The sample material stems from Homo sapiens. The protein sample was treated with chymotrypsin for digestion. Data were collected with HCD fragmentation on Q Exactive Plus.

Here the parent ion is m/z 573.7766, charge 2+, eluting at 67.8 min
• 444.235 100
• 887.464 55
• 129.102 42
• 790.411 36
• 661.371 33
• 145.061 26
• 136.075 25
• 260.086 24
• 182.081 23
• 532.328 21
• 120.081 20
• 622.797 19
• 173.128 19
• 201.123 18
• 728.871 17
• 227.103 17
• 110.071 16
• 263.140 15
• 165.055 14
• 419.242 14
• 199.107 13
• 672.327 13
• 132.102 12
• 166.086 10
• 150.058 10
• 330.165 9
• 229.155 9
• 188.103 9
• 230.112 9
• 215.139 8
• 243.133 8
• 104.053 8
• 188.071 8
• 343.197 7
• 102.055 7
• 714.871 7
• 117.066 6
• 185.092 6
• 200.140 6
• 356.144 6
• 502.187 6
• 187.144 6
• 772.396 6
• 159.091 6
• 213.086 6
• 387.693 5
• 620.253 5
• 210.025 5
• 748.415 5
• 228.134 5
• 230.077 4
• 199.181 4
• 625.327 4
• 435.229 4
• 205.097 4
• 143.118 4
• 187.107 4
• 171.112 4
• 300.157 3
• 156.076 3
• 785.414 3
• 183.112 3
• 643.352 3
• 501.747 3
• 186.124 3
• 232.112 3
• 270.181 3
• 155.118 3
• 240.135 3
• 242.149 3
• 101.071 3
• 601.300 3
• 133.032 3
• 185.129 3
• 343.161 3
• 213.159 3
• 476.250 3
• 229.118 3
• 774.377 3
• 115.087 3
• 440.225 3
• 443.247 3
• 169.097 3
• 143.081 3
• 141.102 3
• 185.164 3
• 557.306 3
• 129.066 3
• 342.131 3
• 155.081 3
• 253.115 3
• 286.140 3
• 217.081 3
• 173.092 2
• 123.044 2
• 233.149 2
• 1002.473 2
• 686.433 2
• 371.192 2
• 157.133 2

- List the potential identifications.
  SGDPEEIRML
Confidence: confident
Competing matches: n/a

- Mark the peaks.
  444.24 y7++; 887.46 y7; 790.41 y6; 661.37 y5; 145.06 b2; 260.09 b3; 532.33 y4; 263.14 y2; 419.24 y3; 132.10 y1; 104.05 M immonium; 102.06 E immonium; 117.07 a2; 356.14 internal PEE; 772.40 y6-H2O; 625.33 internal PEEIR; 435.23 y7-H2O++; 643.35 y5-H2O; 501.75 y8++; 342.13 internal DPE

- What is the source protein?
  Serine/threonine-protein phosphatase 6 regulatory ankyrin repeat subunit B (ANKRD44, Q8N8A2), residues 18 to 27.

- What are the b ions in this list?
  b2 and b3.